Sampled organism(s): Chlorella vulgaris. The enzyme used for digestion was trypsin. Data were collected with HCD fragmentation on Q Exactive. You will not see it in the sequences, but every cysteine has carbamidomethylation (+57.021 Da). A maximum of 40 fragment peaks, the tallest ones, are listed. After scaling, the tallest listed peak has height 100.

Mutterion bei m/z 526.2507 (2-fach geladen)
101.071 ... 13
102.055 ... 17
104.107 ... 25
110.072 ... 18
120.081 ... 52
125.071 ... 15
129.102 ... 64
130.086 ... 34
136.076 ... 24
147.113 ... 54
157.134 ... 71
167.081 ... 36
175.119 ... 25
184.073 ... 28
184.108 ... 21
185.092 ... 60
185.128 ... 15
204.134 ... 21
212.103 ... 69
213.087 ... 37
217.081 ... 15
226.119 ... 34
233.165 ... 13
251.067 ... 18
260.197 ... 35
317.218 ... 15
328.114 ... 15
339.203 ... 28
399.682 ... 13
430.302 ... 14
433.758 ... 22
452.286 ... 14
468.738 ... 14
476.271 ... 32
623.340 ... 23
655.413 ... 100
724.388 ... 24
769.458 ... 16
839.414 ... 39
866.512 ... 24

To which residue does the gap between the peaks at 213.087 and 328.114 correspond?
The separation is 115.027, consistent with aspartate (D) at residue mass 115.027.

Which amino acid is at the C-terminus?
The residue is lysine (K).

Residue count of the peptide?
Length: 9 residues.

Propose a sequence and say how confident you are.
DPDTFSELK
How sure: confident, 99%

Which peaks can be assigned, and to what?
102.055 = imm. E, 120.081 = imm. F, 129.102 = y1-H2O, 130.086 = y1-NH3, 147.113 = y1, 185.092 = a2, 213.087 = b2, 260.197 = y2, 328.114 = b3, 468.738 = y8^2, 476.271 = y4, 623.340 = y5, 724.388 = y6, 839.414 = y7

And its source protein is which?
Chlorophyll a-b binding protein, chloroplastic (D9Q98_006051, A0A9D4Z0X1), residues 206 to 214 (other genes whose proteins hold it: 1).

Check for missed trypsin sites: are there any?
No site was missed.

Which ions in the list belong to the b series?
b2 and b3.